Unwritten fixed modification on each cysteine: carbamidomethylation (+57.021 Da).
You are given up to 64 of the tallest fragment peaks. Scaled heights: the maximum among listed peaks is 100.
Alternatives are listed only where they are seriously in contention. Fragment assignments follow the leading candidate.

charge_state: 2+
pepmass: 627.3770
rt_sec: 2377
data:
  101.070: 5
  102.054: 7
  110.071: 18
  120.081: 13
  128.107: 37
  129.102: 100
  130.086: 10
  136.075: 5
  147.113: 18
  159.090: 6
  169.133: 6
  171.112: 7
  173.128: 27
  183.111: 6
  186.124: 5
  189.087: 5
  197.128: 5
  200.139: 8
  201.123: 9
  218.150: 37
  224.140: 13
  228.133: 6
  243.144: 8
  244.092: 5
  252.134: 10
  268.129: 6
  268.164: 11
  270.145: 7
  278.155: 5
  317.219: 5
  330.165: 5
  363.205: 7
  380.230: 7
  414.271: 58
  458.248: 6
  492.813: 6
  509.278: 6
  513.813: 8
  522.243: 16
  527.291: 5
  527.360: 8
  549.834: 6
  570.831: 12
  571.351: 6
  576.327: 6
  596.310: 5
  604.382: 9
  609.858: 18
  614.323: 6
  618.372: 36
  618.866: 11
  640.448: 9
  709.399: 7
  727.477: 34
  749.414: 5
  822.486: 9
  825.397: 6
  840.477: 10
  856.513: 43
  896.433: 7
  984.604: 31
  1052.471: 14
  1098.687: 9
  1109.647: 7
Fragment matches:
Imm-E 102.054
a1 128.107
y1-H2O 129.102
y1-NH3 130.086
y1 147.113
int. PV-CO 169.133
int. VA 171.112
int. PV 197.128
y2-H2O 200.139
y2-NH3 201.123
y2 218.150
int. NK 243.144
b2-H2O 252.134
int. PVA 268.164
b2 270.145
y3 317.219
int. ESL 330.165
b3-H2O 380.230
y4 414.271
y9++ 492.813
b4-H2O 509.278
b4 527.291
y5 527.360
y10++ 549.834
b5-H2O 596.310
b5 614.323
precursor-H2O++ 618.372
precursor-NH3++ 618.866
y6 640.448
b6-H2O 709.399
y7 727.477
b7-H2O 822.486
b7 840.477
y8 856.513
y9 984.604
Peptide: [Acetyl]-INKESLLPVAK
Estimated confidence: 0.99
Chemical formula: C57H100N14O17; Explained intensity: 69%; Taxon: Homo sapiens; Order not fixed by the main ion series: none

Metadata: The sample was taken from Homo sapiens. Enzyme used for proteolysis: trypsin. Note that fragmentation was by HCD.